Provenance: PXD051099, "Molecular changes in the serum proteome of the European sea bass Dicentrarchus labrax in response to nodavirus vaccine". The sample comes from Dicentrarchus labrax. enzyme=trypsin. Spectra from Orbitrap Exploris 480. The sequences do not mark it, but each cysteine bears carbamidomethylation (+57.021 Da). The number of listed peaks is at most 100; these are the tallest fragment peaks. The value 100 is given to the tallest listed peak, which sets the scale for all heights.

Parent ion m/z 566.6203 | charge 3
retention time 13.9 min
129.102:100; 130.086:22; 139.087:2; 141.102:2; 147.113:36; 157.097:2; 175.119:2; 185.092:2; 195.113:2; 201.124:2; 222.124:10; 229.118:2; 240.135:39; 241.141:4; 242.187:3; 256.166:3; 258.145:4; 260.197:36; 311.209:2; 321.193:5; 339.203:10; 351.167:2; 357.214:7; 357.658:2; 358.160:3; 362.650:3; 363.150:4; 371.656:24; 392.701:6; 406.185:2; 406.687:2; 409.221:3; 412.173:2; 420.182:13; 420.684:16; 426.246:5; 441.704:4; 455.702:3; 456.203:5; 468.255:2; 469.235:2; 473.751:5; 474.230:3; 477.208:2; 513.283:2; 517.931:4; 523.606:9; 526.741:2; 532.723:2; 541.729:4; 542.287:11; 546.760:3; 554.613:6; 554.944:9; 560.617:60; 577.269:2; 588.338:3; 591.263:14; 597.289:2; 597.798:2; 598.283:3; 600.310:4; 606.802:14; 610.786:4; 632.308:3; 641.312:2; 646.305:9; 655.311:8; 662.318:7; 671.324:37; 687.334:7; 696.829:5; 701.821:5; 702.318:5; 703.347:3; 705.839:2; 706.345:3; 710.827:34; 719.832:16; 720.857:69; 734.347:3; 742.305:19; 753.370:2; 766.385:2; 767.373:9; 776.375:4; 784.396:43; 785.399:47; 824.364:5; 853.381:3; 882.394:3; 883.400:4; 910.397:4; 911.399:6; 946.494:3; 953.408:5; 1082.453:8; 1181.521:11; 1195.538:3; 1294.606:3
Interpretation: EKVEEHSRDQAEIK (prob. 0.99)
Mods: none; Mass error: +0.6 ppm; Share of listed intensity explained: 59%; Backbone bonds with an ion: 10 of 13; Species: Dicentrarchus labrax
Ion assignments:
mz,ion
129.102,y1-H2O+
720.857,y12++
560.617,precursor-H2O+++
240.135,b2-H2O+
671.324,y11++
147.113,y1+
260.197,y2+
710.827,b12-H2O++
130.086,y1-NH3+
719.832,b12++
606.802,y10++
542.287,y9++
339.203,b3-H2O+
523.606,y13+++
767.373,b13-H2O++
646.305,b11-H2O++
655.311,b11++
357.214,b3+
662.318,y11-H2O++
473.751,y8++
610.786,b10-H2O++
258.145,b2+
776.375,b13++
242.187,y2-H2O+
358.160,int(VEE)
588.338,y5+
734.347,b6-H2O+
546.760,b9-H2O++
946.494,y8+
597.289,b5-H2O+
597.798,y10-H2O++
229.118,int(VE)
469.235,b4-NH3+
201.124,int(VE-CO)
Apparently also in the isolation window: HRSCSNPAPSSSPPGR (3+), giving y1+ 175.119, y4+ 426.246, y6+ 600.310, b6+ 742.305, y8+ 784.396, b8+ 910.397, b11+ 1181.521